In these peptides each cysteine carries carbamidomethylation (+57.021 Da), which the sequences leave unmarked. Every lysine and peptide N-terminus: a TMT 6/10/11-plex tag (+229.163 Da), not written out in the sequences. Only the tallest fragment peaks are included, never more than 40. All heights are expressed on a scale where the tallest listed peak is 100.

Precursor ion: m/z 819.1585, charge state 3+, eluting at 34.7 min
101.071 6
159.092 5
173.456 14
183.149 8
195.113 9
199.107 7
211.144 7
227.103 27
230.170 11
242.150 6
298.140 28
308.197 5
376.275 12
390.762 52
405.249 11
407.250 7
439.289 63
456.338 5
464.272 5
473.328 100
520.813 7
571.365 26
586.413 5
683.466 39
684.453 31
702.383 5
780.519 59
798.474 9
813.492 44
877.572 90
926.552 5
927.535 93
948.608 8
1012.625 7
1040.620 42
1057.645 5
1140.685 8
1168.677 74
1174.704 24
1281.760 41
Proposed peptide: LLDLENIQIPEAPPPIPK (0.99)
Mods: only the fixed ones
Molecular formula: C109[13C]8H193N23[15N]2O31
Calculated monoisotopic mass: 2454.4503 Da
Bonds covered: 15 of 17
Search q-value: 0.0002
From protein: Engulfment and cell motility protein 2 (ELMO2, Q96JJ3)
Residues: 691-708
Residues whose order the peaks leave open: L1-L2, P10-E11
Peak annotations: 376.275: y1, 473.328: y2, 586.413: y3, 683.466: y4, 780.519: y5, 390.762: y5++, 877.572: y6, 439.289: y6++, 948.608: y7, 1174.704: y9, 456.338: b2, 571.365: b3, 684.453: b4, 813.492: b5, 927.535: b6, 1040.620: b7, 1168.677: b8, 1281.760: b9, 1012.625: a7, 1140.685: a8, 183.149: IP-CO internal, 195.113: PP internal, 199.107: PE-CO internal, 211.144: IP internal, 227.103: PE internal, 242.150: IQ internal, 298.140: PEA internal, 308.197: PPI internal, 405.249: PPPI internal, 101.071: Q immonium, 230.170: intact tag

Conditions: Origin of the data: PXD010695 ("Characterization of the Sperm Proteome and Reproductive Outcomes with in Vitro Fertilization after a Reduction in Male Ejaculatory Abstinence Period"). Sample organism: Homo sapiens. Experimental condition: material: sperm from semen; clinical group: normal. Protease used: trypsin. Data were collected with HCD fragmentation on Orbitrap Fusion.